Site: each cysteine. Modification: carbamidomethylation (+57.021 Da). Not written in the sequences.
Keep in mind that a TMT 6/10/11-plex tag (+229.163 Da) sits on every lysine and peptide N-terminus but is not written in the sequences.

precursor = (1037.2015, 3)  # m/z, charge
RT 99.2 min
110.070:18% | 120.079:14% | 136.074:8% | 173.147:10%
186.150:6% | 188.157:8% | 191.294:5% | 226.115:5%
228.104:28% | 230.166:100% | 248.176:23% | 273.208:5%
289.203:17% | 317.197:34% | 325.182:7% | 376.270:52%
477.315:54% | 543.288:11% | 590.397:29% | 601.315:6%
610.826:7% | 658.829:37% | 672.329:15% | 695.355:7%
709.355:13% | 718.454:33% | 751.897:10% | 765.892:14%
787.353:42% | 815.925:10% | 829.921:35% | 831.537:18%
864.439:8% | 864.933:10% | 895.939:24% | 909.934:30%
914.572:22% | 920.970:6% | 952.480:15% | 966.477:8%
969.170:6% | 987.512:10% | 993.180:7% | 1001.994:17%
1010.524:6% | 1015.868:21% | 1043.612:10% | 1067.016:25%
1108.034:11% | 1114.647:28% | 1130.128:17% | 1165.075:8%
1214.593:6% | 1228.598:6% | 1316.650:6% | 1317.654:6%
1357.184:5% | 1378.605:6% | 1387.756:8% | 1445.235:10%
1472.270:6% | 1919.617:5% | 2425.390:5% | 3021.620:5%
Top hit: SPEEDGKDTLQCIAEM[Oxidation]LQITK (prob. 99%)
PTMs: oxidation on M16; Formula: C124[13C]12H228N29[15N]3O45S2; Backbone bonds with an ion: 17 of 20; Neutral mass: 3108.583 Da
Ions assigned:
whole tag 230.166
y2 477.315
y1 376.270
b5 787.353
b8++ 658.829
b11++ 829.921
b1 317.197
y4 718.454
b12++ 909.934
y3 590.397
y8-CH4SO 1114.647
y6-CH4SO 914.572
parent-CH4SO+++ 1015.868
y5 831.537
a1 289.203
b14++ 1001.994
b4 672.329
b10++ 765.892
b9++ 709.355
b3 543.288
y7-CH4SO 1043.612
b13++ 966.477
y10-CH4SO 1387.756
b8 isotope 1317.654
b8 1316.650
b7++ 601.315

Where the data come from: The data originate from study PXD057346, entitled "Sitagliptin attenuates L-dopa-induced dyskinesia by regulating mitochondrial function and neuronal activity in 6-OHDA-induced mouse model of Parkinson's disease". Sample: Mus musculus. Recorded for this sample: run type: fraction series; material: striatum; mixed conditions: vehicle + L-dopa and sitagliptin + L-dopa; fraction: fraction 11. The digest was prepared with trypsin. The fragmentation method was HCD, and the measurements were made on Orbitrap Exploris 240.